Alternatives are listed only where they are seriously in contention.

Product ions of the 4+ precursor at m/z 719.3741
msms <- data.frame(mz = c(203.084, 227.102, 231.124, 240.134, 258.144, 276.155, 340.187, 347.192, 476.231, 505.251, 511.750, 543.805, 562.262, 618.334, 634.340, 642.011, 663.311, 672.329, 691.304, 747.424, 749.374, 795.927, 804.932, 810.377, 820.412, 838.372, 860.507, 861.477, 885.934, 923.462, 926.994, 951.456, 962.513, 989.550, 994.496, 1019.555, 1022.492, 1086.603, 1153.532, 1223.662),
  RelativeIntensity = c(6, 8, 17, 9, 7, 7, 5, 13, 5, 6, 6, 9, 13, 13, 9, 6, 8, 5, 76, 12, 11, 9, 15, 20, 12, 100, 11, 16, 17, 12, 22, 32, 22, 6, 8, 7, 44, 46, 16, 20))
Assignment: RFEEEFLAMLEQKHPEILSSIAEK
How sure: 0.99
Formula: C129H204N32O40S
Theoretical neutral mass: 2873.4633 Da
Mass error: +1.4 ppm
Matched intensity: 91%
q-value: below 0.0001
Neutral mass: 2873.467 Da
Residues the ladder does not order: R1-E4, E11-K13, S19-I21, E23-K24
Fragment ions: 276.155 is y2 +EK, 347.192 is y3 +A, 634.340 is y6 +SSI, 747.424 is y7 +L, 860.507 is y8 +I, 989.550 is y9 +E, 1086.603 is y10 +P, 543.805 is y10 2+, 1223.662 is y11 +H, 804.932 is y14 2+ +EQK, 861.477 is y15 2+ +L, 926.994 is y16 2+ +M, 618.334 is y16 3+, 962.513 is y17 2+ +A, 642.011 is y17 3+, 562.262 is b4, 691.304 is b5 +E, 838.372 is b6 +F, 951.456 is b7 +L, 476.231 is b7 2+, 1022.492 is b8 +A, 511.750 is b8 2+, 1153.532 is b9 +M, 672.329 is b16 3+, 258.144 is y2-H2O, 795.927 is y14-H2O 2+, 885.934 is b14-H2O 2+, 663.311 is a5, 810.377 is a6, 923.462 is a7, 994.496 is a8, 203.084 is AM internal, 227.102 is PE internal, 340.187 is PEI internal

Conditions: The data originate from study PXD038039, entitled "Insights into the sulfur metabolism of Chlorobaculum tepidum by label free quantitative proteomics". The sample was taken from Chlorobaculum tepidum TLS. The sample was digested using trypsin. Fragmented by HCD.